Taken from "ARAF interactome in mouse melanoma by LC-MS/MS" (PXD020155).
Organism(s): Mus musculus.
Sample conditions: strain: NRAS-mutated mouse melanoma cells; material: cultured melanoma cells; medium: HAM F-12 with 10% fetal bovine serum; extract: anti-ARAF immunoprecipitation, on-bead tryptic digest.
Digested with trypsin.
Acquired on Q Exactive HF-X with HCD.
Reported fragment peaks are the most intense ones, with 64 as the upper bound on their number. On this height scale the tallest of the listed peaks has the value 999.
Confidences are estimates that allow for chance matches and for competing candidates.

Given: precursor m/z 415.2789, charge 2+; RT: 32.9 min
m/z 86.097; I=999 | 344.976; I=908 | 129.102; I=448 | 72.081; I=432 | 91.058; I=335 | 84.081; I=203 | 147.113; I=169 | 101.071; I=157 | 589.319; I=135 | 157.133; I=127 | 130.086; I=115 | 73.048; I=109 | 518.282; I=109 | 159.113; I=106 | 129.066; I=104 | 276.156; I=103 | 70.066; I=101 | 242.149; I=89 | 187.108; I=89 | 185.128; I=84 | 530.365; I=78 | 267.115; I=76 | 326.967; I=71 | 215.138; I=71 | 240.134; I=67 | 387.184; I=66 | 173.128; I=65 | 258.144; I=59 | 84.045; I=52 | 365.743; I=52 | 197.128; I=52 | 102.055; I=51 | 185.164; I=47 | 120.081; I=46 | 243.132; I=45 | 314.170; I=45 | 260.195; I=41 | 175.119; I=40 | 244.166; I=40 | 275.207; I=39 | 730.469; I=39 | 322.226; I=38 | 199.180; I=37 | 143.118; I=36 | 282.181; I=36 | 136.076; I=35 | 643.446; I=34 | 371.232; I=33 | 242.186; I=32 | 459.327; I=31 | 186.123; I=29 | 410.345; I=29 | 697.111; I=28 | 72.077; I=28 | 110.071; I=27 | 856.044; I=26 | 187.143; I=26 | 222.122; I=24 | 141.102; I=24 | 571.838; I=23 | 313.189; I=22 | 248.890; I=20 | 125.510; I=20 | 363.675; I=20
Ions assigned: 147.11 (y1 +K); 260.20 (y2 +L); 459.33 (y4 +AK); 258.14 (b2 +KE); 371.23 (b3 +I); 129.10 (y1-H2O); 130.09 (y1-NH3); 242.19 (y2-H2O); 240.13 (b2-H2O); 314.17 (int(EIA)); 84.05 (imm. E-H2O); 84.08 (imm. K-NH3); 86.10 (imm. L/I); 102.06 (imm. E)
Leading candidate: KEIAKLK, probability 0.75